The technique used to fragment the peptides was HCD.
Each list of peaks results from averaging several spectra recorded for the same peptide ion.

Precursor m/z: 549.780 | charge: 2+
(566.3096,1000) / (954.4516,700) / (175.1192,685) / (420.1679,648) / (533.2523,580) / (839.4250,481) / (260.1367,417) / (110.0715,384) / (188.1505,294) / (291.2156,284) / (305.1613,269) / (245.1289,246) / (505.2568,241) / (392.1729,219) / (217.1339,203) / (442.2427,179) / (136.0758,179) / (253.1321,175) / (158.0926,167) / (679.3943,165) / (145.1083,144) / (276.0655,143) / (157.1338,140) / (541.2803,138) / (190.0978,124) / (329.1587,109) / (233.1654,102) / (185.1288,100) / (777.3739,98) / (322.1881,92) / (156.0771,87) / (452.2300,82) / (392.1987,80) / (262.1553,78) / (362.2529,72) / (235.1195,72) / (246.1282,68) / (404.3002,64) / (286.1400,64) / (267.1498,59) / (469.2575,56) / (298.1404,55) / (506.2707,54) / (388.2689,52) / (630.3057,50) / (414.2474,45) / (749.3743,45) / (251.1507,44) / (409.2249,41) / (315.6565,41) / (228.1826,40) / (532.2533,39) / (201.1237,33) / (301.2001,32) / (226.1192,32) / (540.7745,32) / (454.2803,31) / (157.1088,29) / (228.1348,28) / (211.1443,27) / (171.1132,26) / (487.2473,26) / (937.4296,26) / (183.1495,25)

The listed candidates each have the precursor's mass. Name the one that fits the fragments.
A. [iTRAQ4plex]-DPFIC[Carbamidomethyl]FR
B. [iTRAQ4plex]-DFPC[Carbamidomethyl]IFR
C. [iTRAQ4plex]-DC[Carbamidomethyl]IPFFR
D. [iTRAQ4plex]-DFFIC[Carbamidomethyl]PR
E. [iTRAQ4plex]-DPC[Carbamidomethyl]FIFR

(C)

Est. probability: 99%
Fragment matches: 175.1192 (y1), 322.1881 (y2), 469.2575 (y3), 566.3096 (y4), 679.3943 (y5), 839.4250 (y6), 260.1367 (b1), 420.1679 (b2), 533.2523 (b3), 630.3057 (b4), 777.3739 (b5), 157.1088 (y1-H2O), 158.0926 (y1-NH3), 305.1613 (y2-NH3), 452.2300 (y3-NH3), 392.1729 (a2), 505.2568 (a3), 749.3743 (a5), 540.7745 (precursor-H2O++), 183.1495 (IP-CO internal), 211.1443 (IP internal), 217.1339 (PF-CO internal), 245.1289 (PF internal), 392.1987 (PFF internal), 145.1083 (whole tag), 246.1282 (PF internal isotope)